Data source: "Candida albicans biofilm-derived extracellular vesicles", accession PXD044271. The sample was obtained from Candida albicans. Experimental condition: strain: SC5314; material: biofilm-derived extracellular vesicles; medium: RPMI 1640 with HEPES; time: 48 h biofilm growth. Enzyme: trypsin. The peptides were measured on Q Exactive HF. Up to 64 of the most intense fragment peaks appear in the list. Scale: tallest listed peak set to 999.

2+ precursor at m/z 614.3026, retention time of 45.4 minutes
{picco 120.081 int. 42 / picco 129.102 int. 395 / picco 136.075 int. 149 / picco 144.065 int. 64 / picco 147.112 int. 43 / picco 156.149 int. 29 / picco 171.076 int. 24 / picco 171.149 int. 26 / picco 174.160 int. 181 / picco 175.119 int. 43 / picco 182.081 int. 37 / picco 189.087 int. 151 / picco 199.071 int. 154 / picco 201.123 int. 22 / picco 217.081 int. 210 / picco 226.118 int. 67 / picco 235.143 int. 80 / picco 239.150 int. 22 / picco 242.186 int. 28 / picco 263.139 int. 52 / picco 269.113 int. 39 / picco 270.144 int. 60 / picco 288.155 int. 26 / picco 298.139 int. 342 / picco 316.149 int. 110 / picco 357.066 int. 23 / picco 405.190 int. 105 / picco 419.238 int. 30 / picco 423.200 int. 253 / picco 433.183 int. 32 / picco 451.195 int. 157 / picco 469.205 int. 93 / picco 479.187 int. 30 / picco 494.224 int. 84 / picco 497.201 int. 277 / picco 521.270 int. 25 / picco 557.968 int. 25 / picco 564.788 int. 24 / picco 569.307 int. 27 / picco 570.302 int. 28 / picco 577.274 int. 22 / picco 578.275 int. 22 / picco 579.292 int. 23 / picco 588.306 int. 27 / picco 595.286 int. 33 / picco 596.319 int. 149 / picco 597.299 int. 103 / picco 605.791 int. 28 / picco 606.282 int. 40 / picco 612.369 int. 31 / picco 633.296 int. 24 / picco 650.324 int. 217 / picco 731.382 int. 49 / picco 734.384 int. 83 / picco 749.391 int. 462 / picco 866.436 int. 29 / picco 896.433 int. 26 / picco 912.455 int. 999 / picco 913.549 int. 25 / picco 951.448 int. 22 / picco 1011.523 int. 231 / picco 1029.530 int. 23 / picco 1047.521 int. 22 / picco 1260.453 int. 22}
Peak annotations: y1 +Y 182.081, y2 +S 269.113, y4 +PQ 494.224, y5 +R 650.324, y6 +V 749.391, y7 +Y 912.455, y8 +V 1011.523, b2 +DT 217.081, b3 +V 316.149, b5 +YV 578.275, b6 +R 734.384, y5-NH3 633.296, y6-H2O 731.382, b2-H2O 199.071, b3-H2O 298.139, a2 189.087, a3 288.155, precursor-NH3^2 605.791, int. TV 201.123, int. PQ 226.118, int. VY-CO 235.143, int. VY 263.139, int. YVR 419.238, imm Y 136.075
Peptide candidates: {"DTVYVRPQSY": "very high, 99%"}
Formula: C55H82N14O18
Theoretical neutral mass: 1226.5932 Da
Matched intensity: 58%
Neutral mass: 1226.591 Da
Peptide ends: one end was not made by the enzyme